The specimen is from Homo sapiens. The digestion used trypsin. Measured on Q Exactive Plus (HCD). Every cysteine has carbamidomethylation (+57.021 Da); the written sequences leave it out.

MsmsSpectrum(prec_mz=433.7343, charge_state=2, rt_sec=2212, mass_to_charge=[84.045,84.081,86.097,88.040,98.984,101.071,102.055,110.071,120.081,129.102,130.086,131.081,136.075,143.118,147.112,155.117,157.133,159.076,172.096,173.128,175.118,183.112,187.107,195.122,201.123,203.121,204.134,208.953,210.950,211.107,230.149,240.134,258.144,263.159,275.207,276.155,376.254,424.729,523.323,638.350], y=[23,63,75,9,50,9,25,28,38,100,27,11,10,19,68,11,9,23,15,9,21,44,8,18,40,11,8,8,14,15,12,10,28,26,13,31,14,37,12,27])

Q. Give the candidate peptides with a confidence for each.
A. EVDFTKK [99%]

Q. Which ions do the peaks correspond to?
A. 84.045: immonium E-18; 84.081: immonium K-17; 88.040: immonium D; 102.055: a1; 120.081: immonium F; 129.102: y1-18; 130.086: y1-17; 147.112: y1; 201.123: a2; 211.107: b2-18; 275.207: y2; 376.254: y3; 424.729: prec-18(2+); 523.323: y4; 638.350: y5

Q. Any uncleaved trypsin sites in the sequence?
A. 1 missed: after K6.

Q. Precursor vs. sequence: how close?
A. That is an error of -0.6 ppm, since the calculated m/z is 433.7345.

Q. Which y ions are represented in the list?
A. y1, y2, y3, y4 and y5.

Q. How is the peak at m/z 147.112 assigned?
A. m/z 147.112 is due to y1, that is, the last residue (K), charge 1+.